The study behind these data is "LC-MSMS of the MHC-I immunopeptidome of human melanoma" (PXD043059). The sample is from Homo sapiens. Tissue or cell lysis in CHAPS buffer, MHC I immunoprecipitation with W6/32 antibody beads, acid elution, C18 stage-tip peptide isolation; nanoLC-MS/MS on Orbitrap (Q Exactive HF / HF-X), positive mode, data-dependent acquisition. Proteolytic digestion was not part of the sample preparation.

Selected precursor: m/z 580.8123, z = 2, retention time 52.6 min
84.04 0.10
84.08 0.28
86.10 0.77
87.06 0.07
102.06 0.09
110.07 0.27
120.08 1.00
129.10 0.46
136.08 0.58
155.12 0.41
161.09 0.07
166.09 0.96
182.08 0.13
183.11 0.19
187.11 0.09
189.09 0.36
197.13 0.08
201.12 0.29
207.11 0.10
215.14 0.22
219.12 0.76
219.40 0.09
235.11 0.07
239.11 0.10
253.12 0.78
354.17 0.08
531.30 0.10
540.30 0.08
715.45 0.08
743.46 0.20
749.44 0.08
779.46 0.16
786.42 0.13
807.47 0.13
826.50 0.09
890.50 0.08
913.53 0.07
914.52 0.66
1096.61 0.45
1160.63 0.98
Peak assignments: 84.08 immonium K-NH3, 86.10 immonium L/I, 120.08 immonium F, 136.08 immonium Y, 161.09 internal TS-CO, 166.09 y1, 183.11 b2-CH4SO, 189.09 internal TS, 197.13 internal LT-H2O, 215.14 internal LT, 219.12 a2, 235.11 y2-H2O, 253.12 y2, 354.17 y3, 531.30 b4, 743.46 b6-CH4SO, 779.46 a6, 786.42 y6, 807.47 b6, 890.50 b7-H2O, 914.52 y7
Best hit: M(ox)VKRYLTSF (high)
Molecular formula: C53H85N13O14S | Monoisotopic mass: 1159.6060 Da | Intensity explained: 66% | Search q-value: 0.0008 | Protein's organism: Homo sapiens | Measured neutral mass: 1159.610 Da